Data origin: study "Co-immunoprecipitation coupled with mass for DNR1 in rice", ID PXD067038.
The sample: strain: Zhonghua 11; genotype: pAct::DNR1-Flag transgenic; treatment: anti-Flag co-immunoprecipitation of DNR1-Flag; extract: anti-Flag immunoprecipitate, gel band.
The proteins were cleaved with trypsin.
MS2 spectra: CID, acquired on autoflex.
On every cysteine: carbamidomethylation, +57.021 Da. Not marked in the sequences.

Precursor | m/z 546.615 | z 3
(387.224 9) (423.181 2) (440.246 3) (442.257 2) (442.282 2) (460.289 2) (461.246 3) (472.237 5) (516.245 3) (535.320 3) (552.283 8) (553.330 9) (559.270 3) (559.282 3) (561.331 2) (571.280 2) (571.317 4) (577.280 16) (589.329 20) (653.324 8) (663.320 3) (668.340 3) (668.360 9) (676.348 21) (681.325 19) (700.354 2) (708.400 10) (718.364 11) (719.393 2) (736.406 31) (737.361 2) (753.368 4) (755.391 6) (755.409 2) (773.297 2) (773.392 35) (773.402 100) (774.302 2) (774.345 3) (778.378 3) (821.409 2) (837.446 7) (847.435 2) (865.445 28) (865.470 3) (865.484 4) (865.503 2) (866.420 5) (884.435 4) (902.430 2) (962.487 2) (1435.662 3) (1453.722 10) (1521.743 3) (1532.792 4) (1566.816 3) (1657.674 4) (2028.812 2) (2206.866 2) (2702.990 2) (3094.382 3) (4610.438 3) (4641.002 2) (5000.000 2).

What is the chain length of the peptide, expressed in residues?
Peptide length = 14 residues.

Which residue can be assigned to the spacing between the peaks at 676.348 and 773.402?
Between the peaks lies a gap of 97.054, matching proline (P), for which the residue mass is 97.053.

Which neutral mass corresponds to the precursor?
1636.823 Da, found by subtracting 1.00728 from the m/z and multiplying the difference by 3.

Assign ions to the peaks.
y(5)+ = 577.280 | y(6)+ = 676.348 | y(7)+ = 773.402 | y(8)+ = 902.430 | y(11)++ = 663.320 | y(12)+ = 1453.722 | y(13)+ = 1566.816 | b(4)+ = 460.289 | b(5)+ = 589.329 | b(6)+ = 736.406 | b(7)+ = 865.445 | b(8)+ = 962.487 | b(13)+ = 1532.792 | y(5)-H2O+ = 559.270 | y(7)-H2O+ = 755.391 | y(8)-H2O+ = 884.435 | y(12)-H2O++ = 718.364 | b(4)-H2O+ = 442.282 | b(5)-H2O+ = 571.317 | b(7)-H2O+ = 847.435 | a(6)+ = 708.400 | a(7)+ = 837.446 | internal PVDK = 440.246 | internal DKLD = 472.237 | internal KFEF = 552.283 | internal PVDKL = 553.330 | internal PVDKLD = 668.360

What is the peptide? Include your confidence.
AIKFEFEPVDKLDS (99%)

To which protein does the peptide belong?
Ribulose bisphosphate carboxylase large chain (rbcL, P0C512), residues 464 to 477 (shared; other genes: 5).

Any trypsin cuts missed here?
The missed-cleavage count is 2, with no cut after K3 and K11.

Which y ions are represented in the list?
y5, y6, y7, y8, y11, y12 and y13.

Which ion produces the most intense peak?
For m/z 773.402, the assignment is y(7)+: the last 7 residues (PVDKLDS), charge 1+.